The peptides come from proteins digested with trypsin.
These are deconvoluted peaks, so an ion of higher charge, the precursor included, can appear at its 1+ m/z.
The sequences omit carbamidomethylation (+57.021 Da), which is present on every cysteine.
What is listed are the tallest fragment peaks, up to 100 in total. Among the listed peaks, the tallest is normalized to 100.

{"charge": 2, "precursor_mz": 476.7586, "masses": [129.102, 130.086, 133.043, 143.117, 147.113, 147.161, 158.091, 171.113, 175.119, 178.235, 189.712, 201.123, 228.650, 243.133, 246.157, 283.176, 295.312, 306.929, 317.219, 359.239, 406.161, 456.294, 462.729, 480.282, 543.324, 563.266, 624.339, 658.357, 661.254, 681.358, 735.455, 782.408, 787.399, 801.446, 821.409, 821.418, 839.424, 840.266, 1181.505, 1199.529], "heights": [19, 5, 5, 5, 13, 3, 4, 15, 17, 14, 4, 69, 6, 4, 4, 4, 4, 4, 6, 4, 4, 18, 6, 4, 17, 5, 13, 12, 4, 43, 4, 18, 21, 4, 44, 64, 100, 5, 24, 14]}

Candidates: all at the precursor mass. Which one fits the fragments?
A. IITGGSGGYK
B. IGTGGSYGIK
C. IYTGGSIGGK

The answer is B, IGTGGSYGIK. Matching b and y ions: 2 for A, 8 for B and 2 for C.

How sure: high, 99%
Assignments: {"y1": 147.113, "y3": 317.219, "y4": 480.282, "y6": 624.339, "y7": 681.358, "y8": 782.408, "y9": 839.424, "b2": 171.113, "y1-H2O": 129.102, "y1-NH3": 130.086, "y9-H2O": 821.418, "a2": 143.117}